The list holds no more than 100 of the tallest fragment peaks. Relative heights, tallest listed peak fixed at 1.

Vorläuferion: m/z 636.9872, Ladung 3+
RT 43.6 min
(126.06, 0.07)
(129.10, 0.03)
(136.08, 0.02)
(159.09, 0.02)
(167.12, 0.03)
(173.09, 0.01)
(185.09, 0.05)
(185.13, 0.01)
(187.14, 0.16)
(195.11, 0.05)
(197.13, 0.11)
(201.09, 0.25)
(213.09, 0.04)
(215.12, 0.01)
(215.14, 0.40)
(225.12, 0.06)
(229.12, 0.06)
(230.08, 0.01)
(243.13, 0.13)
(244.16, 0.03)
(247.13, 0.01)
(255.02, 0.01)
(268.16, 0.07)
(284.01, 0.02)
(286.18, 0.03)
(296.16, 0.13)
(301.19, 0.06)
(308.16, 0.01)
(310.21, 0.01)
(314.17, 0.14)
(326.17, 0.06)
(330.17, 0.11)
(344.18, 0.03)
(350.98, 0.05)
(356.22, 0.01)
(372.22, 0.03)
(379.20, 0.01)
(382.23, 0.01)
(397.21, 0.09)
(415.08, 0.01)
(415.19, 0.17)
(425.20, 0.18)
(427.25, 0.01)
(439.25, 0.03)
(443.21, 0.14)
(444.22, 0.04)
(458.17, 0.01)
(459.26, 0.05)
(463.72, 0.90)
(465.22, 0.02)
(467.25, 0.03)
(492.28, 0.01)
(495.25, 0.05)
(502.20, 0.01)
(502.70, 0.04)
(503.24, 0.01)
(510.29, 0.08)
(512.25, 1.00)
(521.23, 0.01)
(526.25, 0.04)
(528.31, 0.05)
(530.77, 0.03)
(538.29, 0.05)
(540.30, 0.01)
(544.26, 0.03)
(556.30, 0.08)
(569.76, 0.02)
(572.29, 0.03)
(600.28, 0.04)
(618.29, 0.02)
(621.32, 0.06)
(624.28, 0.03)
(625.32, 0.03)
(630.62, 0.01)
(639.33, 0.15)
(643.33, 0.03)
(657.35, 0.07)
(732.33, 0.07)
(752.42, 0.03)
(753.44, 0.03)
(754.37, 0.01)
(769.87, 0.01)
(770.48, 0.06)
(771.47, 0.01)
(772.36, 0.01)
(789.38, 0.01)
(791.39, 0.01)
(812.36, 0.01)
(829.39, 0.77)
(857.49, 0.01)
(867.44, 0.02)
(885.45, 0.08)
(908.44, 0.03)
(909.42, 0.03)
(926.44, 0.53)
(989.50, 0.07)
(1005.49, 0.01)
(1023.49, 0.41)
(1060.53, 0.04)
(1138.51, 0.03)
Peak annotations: 244.16 -> y2 +PK, 301.19 -> y3 +G, 372.22 -> y4 +A, 459.26 -> y5 +S, 243.13 -> b2 +EL, 314.17 -> b3 +A, 556.30 -> b5 +EI, 657.35 -> b6 +T, 885.45 -> b8 +LD, 129.10 -> y1-H2O, 909.42 -> y9-H2O, 618.29 -> y12-NH3++, 789.38 -> y15-H2O++, 225.12 -> b2-H2O, 296.16 -> b3-H2O, 425.20 -> b4-H2O, 538.29 -> b5-H2O, 639.33 -> b6-H2O, 752.42 -> b7-H2O, 867.44 -> b8-H2O, 215.14 -> a2, 286.18 -> a3, 528.31 -> a5, 326.17 -> internal-LDP, 330.17 -> internal-TLD, 344.18 -> internal-EIT, 427.25 -> internal-LAEI
Likeliest peptide: ELAEITLDPPPNC(cam)SAGPK
Confidence: 90%
Elemental formula: C82H133N21O29S | Monoisotopic mass: 1907.9299 Da | Precursor mass error: +5.2 ppm | Bond coverage: 9 of 17 | Order not shown by the fragments: E1-L2, E4-I5, L7-D8, P9-C13, P17-K18

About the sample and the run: Organism of origin: Homo sapiens. Proteins were digested with trypsin. Fragmentation technique: HCD.